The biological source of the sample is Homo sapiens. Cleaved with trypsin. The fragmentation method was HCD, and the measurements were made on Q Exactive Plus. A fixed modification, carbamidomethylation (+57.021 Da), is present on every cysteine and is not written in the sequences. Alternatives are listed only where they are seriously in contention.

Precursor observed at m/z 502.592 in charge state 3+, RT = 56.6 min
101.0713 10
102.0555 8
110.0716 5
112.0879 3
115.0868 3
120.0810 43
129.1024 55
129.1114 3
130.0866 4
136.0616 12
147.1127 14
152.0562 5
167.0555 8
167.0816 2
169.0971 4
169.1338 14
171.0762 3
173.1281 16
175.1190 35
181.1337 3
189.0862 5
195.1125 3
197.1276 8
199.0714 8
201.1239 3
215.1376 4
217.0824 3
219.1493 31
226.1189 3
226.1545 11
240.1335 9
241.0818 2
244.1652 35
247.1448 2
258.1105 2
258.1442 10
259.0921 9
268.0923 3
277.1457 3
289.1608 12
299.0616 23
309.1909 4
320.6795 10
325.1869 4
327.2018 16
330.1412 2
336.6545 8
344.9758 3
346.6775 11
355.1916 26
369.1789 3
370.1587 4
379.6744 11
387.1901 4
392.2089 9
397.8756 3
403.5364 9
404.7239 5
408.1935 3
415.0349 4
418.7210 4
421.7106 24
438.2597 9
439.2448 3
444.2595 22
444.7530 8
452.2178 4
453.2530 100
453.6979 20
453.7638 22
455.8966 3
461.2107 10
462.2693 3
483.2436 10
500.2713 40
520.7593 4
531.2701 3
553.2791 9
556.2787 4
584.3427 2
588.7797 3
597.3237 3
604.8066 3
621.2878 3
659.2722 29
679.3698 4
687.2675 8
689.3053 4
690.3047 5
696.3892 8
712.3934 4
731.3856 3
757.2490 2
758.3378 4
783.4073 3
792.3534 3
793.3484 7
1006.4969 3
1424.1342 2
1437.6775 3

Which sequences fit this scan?
KEEIPVQEKT[Phospho]PK
Match confidence: high, 99%

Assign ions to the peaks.
101.0713: immonium Q | 102.0555: immonium E | 129.1024: y1-H2O | 130.0866: y1-NH3 | 147.1127: y1 | 226.1545: y2-H2O | 240.1335: b2-H2O | 244.1652: y2 | 258.1442: b2 | 327.2018: y3-H3PO4 | 369.1789: b3-H2O | 370.1587: b3-NH3 | 387.1901: b3 | 483.2436: b4-NH3 | 500.2713: b4 | 553.2791: y4 | 584.3427: y5-H3PO4 | 597.3237: b5 | 679.3698: b6-NH3 | 696.3892: b6 | 712.3934: y6-H3PO4 | 793.3484: y6-NH3 | 1006.4969: y8

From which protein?
RAD51-associated protein 1 (RAD51AP1, Q96B01), residues 57 to 68.

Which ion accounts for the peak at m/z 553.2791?
m/z 553.2791 represents y4, namely the last 4 residues (KTPK), charge 1+.

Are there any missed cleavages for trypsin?
2, located after K1 and K9.

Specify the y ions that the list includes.
y1, y2, y4 and y8.